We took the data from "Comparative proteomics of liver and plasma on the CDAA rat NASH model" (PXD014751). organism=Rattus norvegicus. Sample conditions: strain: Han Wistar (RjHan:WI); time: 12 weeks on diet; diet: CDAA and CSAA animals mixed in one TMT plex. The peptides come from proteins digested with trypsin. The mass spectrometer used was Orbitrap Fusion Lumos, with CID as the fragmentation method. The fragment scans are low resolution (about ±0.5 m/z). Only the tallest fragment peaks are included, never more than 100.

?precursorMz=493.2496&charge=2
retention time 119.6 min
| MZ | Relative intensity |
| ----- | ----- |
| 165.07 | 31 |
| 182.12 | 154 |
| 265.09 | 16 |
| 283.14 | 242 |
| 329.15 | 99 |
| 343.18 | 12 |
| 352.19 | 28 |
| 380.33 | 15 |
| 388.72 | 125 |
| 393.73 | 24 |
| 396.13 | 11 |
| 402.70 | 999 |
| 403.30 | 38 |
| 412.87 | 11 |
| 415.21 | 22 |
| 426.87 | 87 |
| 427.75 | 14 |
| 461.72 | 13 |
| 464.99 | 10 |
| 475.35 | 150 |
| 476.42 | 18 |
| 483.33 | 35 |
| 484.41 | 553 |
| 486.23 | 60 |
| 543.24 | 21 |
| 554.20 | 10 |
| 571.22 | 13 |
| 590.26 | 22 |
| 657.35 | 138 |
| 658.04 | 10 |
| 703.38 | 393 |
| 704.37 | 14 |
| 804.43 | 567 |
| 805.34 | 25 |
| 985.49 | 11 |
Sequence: (tmt)-NAAGNFY
Confidence: confident
Monoisotopic mass: 984.4868 Da
Neutral mass: 984.485 Da
Stretches of unproven order: N1-A2
Marked peaks:
m/z 165.07: y_1-NH3
m/z 182.12: y_1
m/z 329.15: y_2
m/z 415.21: b_2
m/z 483.33: y_4-NH3
m/z 484.41: precursor-H2O^2
m/z 486.23: b_3
m/z 543.24: b_4
m/z 657.35: b_5
m/z 804.43: b_6
m/z 805.34: b_6+i